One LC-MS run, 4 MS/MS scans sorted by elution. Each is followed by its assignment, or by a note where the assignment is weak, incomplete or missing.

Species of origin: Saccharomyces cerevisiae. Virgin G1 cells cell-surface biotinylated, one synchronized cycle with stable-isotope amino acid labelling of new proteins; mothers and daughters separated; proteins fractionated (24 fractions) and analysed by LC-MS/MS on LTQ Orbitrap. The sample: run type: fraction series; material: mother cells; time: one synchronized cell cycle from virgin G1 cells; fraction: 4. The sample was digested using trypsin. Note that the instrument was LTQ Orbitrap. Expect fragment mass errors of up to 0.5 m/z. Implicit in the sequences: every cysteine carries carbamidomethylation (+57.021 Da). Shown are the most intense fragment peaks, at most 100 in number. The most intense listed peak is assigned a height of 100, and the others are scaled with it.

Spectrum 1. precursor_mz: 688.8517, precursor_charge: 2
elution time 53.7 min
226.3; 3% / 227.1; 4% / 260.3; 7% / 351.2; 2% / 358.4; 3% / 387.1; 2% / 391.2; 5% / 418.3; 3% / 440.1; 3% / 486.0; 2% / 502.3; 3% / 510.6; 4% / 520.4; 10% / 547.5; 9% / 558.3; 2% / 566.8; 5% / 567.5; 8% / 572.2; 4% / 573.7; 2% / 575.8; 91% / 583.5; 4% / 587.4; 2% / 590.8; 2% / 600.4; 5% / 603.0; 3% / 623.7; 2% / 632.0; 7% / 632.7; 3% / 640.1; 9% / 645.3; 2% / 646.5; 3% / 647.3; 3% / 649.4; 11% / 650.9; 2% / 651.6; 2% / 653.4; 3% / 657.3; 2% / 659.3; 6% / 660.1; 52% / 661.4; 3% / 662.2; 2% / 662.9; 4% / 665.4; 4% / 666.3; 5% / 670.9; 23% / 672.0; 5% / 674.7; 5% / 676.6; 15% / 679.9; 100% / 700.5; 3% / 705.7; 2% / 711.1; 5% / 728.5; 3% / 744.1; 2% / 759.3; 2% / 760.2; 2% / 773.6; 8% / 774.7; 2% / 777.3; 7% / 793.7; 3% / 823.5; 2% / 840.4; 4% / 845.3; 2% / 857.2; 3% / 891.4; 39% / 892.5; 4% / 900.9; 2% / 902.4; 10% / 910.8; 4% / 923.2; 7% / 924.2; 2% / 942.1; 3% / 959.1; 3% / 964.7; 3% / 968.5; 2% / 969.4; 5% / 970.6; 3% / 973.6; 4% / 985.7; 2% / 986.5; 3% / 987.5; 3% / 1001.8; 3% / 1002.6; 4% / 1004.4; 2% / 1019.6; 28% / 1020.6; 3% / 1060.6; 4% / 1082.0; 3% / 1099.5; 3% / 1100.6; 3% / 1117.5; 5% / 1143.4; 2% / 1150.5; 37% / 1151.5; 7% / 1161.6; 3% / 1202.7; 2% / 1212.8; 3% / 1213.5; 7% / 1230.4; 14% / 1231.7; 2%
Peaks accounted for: y2 (260.3); y3 (391.2); y4 (520.4); y5 (649.4); y6 (777.3); y7 (891.4); y8 (1019.6); y9 (1150.5); y9²⁺ (575.8); b3 (358.4); b5 (600.4); b6 (728.5); b8 (986.5); b9 (1117.5); y4-H2O (502.3); b7-NH3 (840.4); b8-H2O (968.5); b8-NH3 (969.4); b9-H2O (1099.5); precursor-H2O²⁺ (679.9); y7 M+1 (892.5); b8-NH3 M+1 (970.6); y8 M+1 (1020.6); y9 M+1 (1151.5)
Potential peptides:
  LLMQNQEEMLK (confidence 99%)
Modified residues: none; Chemical formula: C58H101N15O19S2; Theoretical neutral mass: 1375.6840 Da; Error: +3.5 ppm; Protein match: ADP,ATP carrier protein 1 (AAC1, P04710); Residues the ladder does not order: L10-K11

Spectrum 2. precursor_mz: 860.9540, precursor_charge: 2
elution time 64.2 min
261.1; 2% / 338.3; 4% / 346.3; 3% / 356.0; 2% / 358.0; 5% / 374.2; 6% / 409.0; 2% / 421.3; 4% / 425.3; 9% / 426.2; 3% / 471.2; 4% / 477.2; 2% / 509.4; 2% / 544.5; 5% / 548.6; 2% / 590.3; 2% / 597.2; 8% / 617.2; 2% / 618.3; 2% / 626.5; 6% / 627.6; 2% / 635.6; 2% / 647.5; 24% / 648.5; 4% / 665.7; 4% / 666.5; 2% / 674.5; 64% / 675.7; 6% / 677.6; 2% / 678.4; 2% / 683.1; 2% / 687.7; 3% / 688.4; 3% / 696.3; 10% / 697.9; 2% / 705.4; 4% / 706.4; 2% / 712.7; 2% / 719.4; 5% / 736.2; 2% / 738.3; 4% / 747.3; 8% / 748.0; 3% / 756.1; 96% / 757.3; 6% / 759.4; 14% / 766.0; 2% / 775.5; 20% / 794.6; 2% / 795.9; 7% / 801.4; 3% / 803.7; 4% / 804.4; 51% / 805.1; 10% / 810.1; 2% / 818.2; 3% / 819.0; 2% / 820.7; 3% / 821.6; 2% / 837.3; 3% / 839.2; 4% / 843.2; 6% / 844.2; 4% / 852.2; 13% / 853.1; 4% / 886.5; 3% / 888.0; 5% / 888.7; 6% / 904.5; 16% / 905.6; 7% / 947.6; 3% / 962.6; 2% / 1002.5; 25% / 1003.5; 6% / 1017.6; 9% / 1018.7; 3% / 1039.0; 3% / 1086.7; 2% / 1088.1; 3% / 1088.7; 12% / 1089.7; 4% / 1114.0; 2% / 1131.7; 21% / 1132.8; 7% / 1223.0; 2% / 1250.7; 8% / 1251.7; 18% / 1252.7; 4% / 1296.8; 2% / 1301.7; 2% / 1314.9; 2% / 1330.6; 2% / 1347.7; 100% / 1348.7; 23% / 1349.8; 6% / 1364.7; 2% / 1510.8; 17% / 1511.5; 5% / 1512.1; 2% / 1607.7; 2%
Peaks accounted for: -
Potential peptides: no confident match

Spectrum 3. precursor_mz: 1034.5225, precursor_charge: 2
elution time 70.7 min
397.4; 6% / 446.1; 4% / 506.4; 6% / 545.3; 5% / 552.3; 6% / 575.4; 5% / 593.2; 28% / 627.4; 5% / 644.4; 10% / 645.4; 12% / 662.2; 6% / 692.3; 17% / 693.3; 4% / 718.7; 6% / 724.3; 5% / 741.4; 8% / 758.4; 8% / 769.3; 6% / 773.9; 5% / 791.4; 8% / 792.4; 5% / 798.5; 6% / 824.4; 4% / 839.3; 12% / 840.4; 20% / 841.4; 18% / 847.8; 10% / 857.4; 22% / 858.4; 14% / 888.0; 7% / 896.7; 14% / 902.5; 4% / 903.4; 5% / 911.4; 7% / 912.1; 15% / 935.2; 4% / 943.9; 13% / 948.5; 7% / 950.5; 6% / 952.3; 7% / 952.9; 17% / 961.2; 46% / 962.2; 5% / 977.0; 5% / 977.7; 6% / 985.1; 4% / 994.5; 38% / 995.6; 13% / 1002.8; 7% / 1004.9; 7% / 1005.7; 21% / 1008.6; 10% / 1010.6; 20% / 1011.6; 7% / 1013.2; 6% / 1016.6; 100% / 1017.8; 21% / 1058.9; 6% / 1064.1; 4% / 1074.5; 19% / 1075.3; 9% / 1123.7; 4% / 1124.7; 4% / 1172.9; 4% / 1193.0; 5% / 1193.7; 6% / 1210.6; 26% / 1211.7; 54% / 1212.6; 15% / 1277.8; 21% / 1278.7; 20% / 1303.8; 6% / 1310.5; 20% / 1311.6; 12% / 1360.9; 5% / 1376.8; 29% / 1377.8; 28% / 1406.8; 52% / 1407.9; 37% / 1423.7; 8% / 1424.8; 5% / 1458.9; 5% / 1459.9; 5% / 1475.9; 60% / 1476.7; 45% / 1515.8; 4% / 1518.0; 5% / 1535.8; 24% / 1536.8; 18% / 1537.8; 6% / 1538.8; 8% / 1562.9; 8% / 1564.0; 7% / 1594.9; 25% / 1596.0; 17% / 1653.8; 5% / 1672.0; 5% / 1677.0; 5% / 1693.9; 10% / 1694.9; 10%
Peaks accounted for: y7 (824.4); y9 (1010.6); y10 (1123.7); y11 (1210.6); y13 (1406.8); y14 (1535.8); y17²⁺ (912.1); b6 (662.2); b16 (1672.0); y11-NH3 (1193.7); b6-H2O (644.4); b6-NH3 (645.4); b7-H2O (741.4); b8-H2O (840.4); b16-H2O (1653.8); y9 M+1 (1011.6); y10 M+1 (1124.7); y13 M+1 (1407.9); y14 M+1 (1536.8)
Potential peptides:
  MNTSVEPVSLGESNLISYK (confidence 90%)
Modified residues: none; Chemical formula: C89H146N22O32S; Theoretical neutral mass: 2067.0194 Da; Error: +5.3 ppm; Protein match: THO complex subunit HPR1 (HPR1, P17629); Residues the ladder does not order: M1-N2, T3-V5, P7-V8, G11-E12, S13-I16, S17-K19

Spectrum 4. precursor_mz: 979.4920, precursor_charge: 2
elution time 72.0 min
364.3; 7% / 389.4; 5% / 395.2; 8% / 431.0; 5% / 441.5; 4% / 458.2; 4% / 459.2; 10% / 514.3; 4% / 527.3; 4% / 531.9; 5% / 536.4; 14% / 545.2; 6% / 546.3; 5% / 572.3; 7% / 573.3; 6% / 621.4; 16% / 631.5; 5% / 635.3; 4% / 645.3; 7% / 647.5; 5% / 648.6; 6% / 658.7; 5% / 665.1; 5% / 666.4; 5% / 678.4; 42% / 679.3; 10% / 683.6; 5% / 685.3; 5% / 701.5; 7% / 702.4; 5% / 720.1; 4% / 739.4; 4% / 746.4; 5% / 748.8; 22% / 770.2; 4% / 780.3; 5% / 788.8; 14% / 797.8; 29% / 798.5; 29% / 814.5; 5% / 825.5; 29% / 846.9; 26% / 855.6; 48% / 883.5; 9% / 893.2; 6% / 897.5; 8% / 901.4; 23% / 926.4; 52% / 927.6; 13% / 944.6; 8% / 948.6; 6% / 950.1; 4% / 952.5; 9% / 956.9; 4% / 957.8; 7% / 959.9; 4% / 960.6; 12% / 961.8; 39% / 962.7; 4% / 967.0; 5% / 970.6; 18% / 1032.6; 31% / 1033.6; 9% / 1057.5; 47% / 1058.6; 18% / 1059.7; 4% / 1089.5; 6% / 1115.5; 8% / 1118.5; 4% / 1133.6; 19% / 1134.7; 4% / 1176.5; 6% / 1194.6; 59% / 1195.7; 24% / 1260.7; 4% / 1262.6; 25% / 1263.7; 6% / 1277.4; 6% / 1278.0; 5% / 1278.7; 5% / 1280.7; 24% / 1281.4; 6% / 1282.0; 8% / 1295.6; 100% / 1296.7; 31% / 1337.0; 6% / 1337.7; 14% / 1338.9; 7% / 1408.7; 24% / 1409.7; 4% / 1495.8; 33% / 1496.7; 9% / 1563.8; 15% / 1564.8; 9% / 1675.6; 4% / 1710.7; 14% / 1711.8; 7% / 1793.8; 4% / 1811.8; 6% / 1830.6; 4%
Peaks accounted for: y6 (825.5); y11 (1408.7); y12 (1495.8); b10 (1133.6); b11 (1262.6); b12 (1409.7); b15-H2O (1793.8); precursor-H2O²⁺ (970.6); b10 M+1 (1134.7); b11 M+1 (1263.7); y12 M+1 (1496.7)
Potential peptides:
  EFVSSNDIKLEFRDMK (confidence 90%)
Modified residues: none; Chemical formula: C86H136N22O28S; Theoretical neutral mass: 1956.9615 Da; Error: +4.1 ppm; Protein match: Glucan endo-1,3-beta-D-glucosidase 2 (ACF2, Q12168); Residues the ladder does not order: E1-S4, N6-L10, R13-K16